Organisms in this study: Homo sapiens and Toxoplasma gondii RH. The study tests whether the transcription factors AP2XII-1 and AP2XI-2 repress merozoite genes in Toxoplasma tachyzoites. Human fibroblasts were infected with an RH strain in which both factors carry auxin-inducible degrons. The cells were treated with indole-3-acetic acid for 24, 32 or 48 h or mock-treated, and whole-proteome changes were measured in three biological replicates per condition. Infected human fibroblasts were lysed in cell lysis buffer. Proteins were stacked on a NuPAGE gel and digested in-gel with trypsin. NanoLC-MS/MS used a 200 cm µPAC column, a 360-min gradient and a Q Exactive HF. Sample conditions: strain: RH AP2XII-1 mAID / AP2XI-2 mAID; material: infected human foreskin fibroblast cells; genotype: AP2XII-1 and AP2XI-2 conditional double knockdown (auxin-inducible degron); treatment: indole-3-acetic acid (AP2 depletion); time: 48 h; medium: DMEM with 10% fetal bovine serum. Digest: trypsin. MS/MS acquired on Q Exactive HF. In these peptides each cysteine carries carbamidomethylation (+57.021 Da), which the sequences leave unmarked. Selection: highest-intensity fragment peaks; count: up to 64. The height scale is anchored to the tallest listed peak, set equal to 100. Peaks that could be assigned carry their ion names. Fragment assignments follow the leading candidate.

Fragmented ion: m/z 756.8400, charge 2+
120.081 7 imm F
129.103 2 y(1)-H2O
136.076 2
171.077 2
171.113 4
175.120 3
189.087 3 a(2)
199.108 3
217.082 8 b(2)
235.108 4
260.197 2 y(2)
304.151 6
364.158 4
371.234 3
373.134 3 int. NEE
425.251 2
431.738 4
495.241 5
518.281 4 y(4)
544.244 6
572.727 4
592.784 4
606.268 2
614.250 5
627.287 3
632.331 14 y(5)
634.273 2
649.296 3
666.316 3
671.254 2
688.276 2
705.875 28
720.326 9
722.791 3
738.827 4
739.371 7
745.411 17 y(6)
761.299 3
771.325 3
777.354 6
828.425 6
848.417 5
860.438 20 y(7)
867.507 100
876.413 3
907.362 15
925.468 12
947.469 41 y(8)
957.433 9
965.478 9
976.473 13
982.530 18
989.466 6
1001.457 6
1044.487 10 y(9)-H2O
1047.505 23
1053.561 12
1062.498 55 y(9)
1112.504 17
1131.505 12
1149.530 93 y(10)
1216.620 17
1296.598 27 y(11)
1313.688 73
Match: TDFSDSDLNEEIK - very high
Elemental formula: C63H97N15O28
Theoretical neutral mass: 1511.6627 Da
Intensity explained: 38%
Backbone bonds with an ion: 9 of 12
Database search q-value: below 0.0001
Protein: HEAT repeat-containing protein (BN1205_026320, B6KJ39)
Position in protein: 1191-1203
Organism: Toxoplasma gondii
Observed mass: 1511.665 Da